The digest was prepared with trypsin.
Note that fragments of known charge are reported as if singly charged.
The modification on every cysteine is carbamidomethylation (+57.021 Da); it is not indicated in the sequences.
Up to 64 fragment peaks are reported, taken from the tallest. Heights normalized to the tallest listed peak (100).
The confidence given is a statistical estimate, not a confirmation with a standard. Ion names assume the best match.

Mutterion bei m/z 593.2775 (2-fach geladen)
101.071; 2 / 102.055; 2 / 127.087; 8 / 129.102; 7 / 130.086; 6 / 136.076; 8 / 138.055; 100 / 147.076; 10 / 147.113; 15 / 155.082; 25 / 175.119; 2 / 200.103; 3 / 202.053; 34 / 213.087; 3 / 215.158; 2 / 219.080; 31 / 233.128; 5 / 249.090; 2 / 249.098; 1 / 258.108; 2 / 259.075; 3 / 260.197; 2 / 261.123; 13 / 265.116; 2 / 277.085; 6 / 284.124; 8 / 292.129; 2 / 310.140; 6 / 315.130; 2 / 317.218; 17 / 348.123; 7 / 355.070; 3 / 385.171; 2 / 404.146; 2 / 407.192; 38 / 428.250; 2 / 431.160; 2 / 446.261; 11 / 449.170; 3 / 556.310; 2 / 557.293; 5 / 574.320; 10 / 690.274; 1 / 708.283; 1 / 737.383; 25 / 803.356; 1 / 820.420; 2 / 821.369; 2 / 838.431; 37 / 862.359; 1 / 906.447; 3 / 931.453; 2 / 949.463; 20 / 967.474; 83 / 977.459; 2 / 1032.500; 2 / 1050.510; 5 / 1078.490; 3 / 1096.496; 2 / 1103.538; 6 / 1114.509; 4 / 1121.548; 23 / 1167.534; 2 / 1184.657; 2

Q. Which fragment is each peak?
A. y1 +K at 147.113, y2 +L at 260.197, y3 +G at 317.218, y4 +E at 446.261, y5 +Q at 574.320, y6 +Y at 737.383, y7 +T at 838.431, y8 +E at 967.474, y9 +M[Oxidation] at 1114.509, b2 +AM[Oxidation] at 219.080, b3 +E at 348.123, b4 +T at 449.170, y1-18 at 129.102, y1-17 at 130.086, y4-18 at 428.250, y5-18 at 556.310, y5-17 at 557.293, y7-18 at 820.420, y8-18 at 949.463, y9-64 at 1050.510, y9-18 at 1096.496, b2-64 at 155.082, b3-64 at 284.124, b4-64 at 385.171, b4-18 at 431.160, b8-64 at 862.359, int M[Oxidation]E-28 at 249.090, int QE at 258.108, int M[Oxidation]E-18 at 259.075, int TY at 265.116, int M[Oxidation]E at 277.085, int YQ at 292.129, int QEG at 315.130, immonium Q at 101.071, immonium E at 102.055, immonium Y at 136.076

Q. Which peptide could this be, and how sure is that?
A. AM[Oxidation]ETYQEGLK 0.99

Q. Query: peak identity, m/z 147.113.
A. m/z 147.113 is labelled y1, which refers to the last residue (K), charge 1+.

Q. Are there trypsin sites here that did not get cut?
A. It has none.